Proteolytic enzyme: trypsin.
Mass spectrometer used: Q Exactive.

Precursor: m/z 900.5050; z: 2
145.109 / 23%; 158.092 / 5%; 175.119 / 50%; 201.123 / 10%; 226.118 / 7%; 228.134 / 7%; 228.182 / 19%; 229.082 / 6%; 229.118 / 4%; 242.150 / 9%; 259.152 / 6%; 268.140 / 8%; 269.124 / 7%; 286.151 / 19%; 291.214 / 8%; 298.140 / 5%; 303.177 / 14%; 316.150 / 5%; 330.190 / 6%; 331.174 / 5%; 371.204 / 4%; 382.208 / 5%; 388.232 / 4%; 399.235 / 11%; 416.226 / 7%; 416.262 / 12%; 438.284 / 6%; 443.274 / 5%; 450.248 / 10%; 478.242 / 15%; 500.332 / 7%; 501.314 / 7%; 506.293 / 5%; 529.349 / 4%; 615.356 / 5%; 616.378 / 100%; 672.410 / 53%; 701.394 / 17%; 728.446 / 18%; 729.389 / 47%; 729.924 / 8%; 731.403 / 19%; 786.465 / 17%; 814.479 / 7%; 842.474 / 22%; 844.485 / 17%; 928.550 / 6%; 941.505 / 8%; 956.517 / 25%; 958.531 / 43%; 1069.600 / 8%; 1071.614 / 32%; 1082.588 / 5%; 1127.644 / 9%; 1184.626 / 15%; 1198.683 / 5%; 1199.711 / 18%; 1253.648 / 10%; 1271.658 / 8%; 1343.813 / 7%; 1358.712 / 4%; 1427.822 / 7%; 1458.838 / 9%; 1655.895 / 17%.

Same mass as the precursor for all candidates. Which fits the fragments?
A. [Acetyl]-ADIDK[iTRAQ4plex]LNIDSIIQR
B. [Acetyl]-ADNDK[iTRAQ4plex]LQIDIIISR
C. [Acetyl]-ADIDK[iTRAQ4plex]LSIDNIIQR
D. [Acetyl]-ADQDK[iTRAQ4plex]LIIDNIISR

A, which is [Acetyl]-ADIDK[iTRAQ4plex]LNIDSIIQR. Tally of matched b and y ions: 21 for A, 3 for B, 15 for C and 3 for D.

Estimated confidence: 99%
Fragment annotation:
- y1, 175.119
- y2, 303.177
- y3, 416.262
- y4, 529.349
- y5, 616.378
- y6, 731.403
- y7, 844.485
- y8, 958.531
- y9, 1071.614
- y10, 1343.813
- y10^2, 672.410
- y11, 1458.838
- y11^2, 729.924
- y12^2, 786.465
- b2, 229.082
- b5, 729.389
- b6, 842.474
- b7, 956.517
- b8, 1069.600
- b9, 1184.626
- b10, 1271.658
- y1-NH3, 158.092
- y2-NH3, 286.151
- y3-NH3, 399.235
- y8-NH3, 941.505
- b10-H2O, 1253.648
- a5, 701.394
- a6, 814.479
- int(SI), 201.123
- int(LN), 228.134
- int(DI), 229.118
- int(IQ), 242.150
- int(IDS-H2O), 298.140
- int(IDS), 316.150
- int(DK[iTRAQ4plex]), 388.232
- int(K[iTRAQ4plex]LN), 500.332
- int(IDK[iTRAQ4plex]), 501.314
- int(DK[iTRAQ4plex]LN), 615.356
- intact tag, 145.109